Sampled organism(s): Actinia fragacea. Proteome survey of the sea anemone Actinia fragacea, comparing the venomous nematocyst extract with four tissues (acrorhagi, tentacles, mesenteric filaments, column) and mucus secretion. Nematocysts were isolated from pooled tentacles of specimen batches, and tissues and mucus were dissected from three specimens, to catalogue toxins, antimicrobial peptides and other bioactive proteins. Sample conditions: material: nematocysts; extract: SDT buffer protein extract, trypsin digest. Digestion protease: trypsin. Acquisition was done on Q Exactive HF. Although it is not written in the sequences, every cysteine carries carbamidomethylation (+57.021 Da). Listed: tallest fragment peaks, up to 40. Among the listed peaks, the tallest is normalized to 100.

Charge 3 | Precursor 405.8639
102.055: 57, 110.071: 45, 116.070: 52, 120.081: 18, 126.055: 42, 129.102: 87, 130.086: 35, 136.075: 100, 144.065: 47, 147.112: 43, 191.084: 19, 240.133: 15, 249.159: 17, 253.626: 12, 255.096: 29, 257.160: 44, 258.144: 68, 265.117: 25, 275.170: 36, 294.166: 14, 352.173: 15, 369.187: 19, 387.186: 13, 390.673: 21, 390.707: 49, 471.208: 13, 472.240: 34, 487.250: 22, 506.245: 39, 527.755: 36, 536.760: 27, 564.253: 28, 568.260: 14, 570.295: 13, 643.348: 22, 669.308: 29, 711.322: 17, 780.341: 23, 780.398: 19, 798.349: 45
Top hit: [Acetyl]-TEYHRPDQK
P(correct): 99%
Next best: -
Theoretical neutral mass: 1214.5680 Da | Backbone bonds with an ion: 7 of 8 | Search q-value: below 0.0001
Ion assignments: imm E = 102.055 | imm H = 110.071 | a1 = 116.070 | y1-H2O = 129.102 | y1-NH3 = 130.086 | imm Y = 136.075 | b1 = 144.065 | y1 = 147.112 | b2-H2O = 255.096 | y2-H2O = 257.160 | y2-NH3 = 258.144 | y2 = 275.170 | internal-HR = 294.166 | internal-RPD = 369.187 | y6^2+ = 390.707 | b7^2+ = 471.208 | y7^2+ = 472.240 | y4 = 487.250 | internal-HRPD = 506.245 | y8-H2O^2+ = 527.755 | y8^2+ = 536.760 | y5 = 643.348 | b5-H2O = 711.322